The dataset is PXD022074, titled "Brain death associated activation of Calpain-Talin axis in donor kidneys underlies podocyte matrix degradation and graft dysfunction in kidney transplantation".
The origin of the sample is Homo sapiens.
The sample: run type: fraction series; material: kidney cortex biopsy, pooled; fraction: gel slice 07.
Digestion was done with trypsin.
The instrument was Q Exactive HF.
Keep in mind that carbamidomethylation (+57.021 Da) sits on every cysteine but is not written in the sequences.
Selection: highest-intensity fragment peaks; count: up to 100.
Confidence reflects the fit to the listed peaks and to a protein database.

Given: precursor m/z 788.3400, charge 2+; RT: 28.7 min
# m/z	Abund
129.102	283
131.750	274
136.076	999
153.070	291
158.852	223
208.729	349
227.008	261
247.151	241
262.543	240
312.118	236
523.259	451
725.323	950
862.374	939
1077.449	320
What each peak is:
| m/z | ion |
|---|---|
| 523.259 | y4 |
| 725.323 | y6 |
| 862.374 | y7 |
| 136.076 | Imm-Y |
Sequence: FSYTSQHSDYGQR
Confidence in the match: 0.90
Could also be: none
Modified residues: none | Chemical formula: C68H94N20O24 | Protein match: Kin of IRRE-like protein 1 (KIRREL1, Q96J84) | Protein's organism: Homo sapiens